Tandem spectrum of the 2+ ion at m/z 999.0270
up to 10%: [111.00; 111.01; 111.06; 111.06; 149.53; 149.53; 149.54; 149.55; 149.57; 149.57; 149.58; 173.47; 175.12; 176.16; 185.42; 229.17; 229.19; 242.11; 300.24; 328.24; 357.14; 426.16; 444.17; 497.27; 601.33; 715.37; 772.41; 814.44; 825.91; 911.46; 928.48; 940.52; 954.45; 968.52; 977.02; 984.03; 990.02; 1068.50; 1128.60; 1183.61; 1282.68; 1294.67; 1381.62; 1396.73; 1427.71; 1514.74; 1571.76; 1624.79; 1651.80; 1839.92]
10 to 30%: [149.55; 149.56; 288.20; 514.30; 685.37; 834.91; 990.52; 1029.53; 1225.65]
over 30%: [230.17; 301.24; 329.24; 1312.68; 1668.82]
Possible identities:
- [TMT6plex]-VPGSN[Deamidated]SPVTNVNSPEIR | confident
Calculated monoisotopic mass: 1996.0428 Da
Explained intensity: 82%
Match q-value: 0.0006
From protein: lytic cellulose monooxygenase (C4-dehydrogenating) (CTHT_0022130, G0S408)
Residues: 40-56
Taxon: Chaetomium thermophilum
Neutral mass: 1996.039 Da
Assignments: 175.12 y1+ | 230.17 tag ion | 242.11 PGS internal | 288.20 y2+ | 301.24 a1+ | 329.24 b1+ | 357.14 PGSN[Deamidated] internal | 444.17 PGSN[Deamidated]S internal | 497.27 y4-NH3+ | 514.30 y4+ | 601.33 y5+ | 685.37 b5+ | 715.37 y6+ | 772.41 b6+ | 814.44 y7+ | 825.91 y16-H2O++ | 834.91 y16++ | 911.46 y8-NH3+ | 928.48 y8+ | 940.52 a8+ | 968.52 b8+ | 990.02 p-H2O++ | 990.52 p-NH3++ | 1029.53 y9+ | 1128.60 y10+ | 1183.61 b10+ | 1225.65 y11+ | 1282.68 b11+ | 1294.67 y12-H2O+ | 1312.68 y12+ | 1396.73 b12+ | 1427.71 y13+ | 1514.74 y14+ | 1571.76 y15+ | 1651.80 y16-NH3+ | 1668.82 y16+

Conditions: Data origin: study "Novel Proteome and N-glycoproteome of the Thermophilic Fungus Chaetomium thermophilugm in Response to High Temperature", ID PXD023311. organism=Thermochaetoides thermophila. Digest: trypsin. The instrument was Q Exactive Plus, and the fragmentation method was HCD.